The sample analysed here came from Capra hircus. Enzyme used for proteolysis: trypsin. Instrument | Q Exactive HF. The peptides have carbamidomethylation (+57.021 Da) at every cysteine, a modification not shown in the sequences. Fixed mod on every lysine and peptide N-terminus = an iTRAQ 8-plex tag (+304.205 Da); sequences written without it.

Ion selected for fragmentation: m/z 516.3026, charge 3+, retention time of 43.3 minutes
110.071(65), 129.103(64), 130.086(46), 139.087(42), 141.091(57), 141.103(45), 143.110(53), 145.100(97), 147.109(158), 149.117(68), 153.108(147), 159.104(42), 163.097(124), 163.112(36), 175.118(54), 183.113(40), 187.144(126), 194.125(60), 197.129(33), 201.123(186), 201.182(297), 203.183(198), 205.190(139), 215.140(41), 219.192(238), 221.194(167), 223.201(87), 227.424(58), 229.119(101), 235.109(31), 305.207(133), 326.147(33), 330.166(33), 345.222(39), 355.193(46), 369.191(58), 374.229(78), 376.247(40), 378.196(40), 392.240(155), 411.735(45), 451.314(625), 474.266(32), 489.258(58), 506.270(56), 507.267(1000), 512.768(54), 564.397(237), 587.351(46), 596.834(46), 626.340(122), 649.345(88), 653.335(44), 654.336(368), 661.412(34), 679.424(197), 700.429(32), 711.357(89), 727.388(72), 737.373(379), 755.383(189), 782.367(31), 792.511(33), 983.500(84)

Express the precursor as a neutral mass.
The neutral mass is 1545.886 Da, from (m/z − 1.00728) × 3.

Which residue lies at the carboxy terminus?
That is lysine (K).

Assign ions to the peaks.
y1 = 451.31; y2 = 564.40; y3 = 679.42; y4 = 792.51; b1 = 392.24; b2 = 507.27; b3 = 654.34; b4 = 755.38; b6 = 983.50; y3-H2O = 661.41; b2-H2O = 489.26; b4-H2O = 737.37; a3 = 626.34; a4 = 727.39; int TID = 330.17

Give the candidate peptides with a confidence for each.
- SDFTIDLK, 0.99